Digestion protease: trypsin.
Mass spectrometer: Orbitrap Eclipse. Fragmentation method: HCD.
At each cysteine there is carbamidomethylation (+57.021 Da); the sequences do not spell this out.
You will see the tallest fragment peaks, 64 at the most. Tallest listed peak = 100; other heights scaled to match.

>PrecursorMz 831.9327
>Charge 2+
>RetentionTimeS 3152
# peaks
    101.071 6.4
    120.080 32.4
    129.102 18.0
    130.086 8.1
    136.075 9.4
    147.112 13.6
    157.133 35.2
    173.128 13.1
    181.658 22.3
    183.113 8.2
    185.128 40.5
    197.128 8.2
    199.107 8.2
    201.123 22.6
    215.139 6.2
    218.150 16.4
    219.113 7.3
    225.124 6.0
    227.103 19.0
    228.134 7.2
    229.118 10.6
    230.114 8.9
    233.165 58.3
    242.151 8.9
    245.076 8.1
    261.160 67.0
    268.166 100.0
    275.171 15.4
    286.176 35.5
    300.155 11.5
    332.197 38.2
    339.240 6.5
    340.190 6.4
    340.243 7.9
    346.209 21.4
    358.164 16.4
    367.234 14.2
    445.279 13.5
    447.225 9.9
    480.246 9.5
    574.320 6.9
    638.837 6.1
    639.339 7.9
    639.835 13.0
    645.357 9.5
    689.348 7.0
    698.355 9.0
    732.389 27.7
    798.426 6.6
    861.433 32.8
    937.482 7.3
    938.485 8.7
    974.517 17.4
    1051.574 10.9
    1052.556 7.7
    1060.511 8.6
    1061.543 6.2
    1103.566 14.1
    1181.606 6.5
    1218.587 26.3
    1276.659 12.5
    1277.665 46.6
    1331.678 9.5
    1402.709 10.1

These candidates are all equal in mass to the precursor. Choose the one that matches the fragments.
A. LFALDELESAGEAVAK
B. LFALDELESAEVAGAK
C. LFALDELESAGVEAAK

Chosen: B (LFALDELESAEVAGAK).

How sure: high
Annotation:
  120.080 imm(F)
  129.102 y1-H2O
  130.086 y1-NH3
  147.112 y1
  157.133 internal-AL-CO
  185.128 internal-AL
  201.123 y2-NH3
  218.150 y2
  219.113 internal-FA
  228.134 internal-VAG
  229.118 internal-LD
  233.165 a2
  245.076 internal-DE
  261.160 b2
  275.171 y3
  300.155 internal-ALD
  332.197 b3
  346.209 y4
  358.164 internal-LDE
  445.279 b4
  447.225 internal-FALD
  574.320 y6
  645.357 y7
  689.348 b6
  732.389 y8
  861.433 y9
  974.517 y10
  1103.566 y11
  1218.587 b11
  1331.678 y13
  1402.709 y14